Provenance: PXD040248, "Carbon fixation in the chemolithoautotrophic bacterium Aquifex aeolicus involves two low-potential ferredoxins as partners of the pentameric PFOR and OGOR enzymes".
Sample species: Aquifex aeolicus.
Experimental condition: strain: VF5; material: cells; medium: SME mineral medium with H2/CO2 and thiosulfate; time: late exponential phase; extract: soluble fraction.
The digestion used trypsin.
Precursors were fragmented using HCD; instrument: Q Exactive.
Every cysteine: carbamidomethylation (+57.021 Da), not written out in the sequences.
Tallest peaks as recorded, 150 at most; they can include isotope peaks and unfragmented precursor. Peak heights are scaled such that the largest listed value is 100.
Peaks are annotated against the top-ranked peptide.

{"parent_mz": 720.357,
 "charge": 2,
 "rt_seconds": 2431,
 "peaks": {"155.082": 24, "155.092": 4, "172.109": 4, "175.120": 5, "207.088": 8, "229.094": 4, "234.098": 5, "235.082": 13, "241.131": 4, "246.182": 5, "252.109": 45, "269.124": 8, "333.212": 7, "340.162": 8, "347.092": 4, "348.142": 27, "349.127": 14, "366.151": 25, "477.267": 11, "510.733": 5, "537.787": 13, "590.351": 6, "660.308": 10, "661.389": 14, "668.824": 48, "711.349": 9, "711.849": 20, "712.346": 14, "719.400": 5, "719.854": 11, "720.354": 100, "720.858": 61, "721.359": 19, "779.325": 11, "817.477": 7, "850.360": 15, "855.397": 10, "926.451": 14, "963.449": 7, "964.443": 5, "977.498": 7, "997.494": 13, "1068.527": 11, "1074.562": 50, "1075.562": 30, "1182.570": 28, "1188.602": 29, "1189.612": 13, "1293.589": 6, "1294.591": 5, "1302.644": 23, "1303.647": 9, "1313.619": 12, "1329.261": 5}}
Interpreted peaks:
  246.182 y2 +VK
  333.212 y3 +S
  477.267 y5 +GS
  590.351 y6 +L
  661.389 y7 +A
  817.477 y9 +GV
  977.498 y10 +C
  1074.562 y11 +P
  537.787 y11^2+
  1188.602 y12 +N
  1302.644 y13 +N
  252.109 b2 +HN
  366.151 b3 +N
  779.325 b7
  850.360 b8 +A
  963.449 b9 +L
  510.733 b10^2+ +G
  1293.589 b13 +SSV
  234.098 b2-18
  235.082 b2-17
  348.142 b3-18
  349.127 b3-17
  711.349 precursor-18^2+
  711.849 precursor-17^2+
  720.354 precursor^2+
  229.094 int NN
  712.346 precursor-17^2+ isotope
  720.858 precursor^2+ isotope
  721.359 precursor^2+ 2nd isotope
  1075.562 y11 isotope
  1189.612 y12 isotope
  1294.591 b13 isotope
  1303.647 y13 isotope
Top candidate: HNNPCGVALGSSVK, probability 99%
Monoisotopic mass: 1438.6987 Da
Intensity explained: 72%
From protein: Bifunctional purine biosynthesis protein PurH (purH, O67775)
Measured neutral mass: 1438.699 Da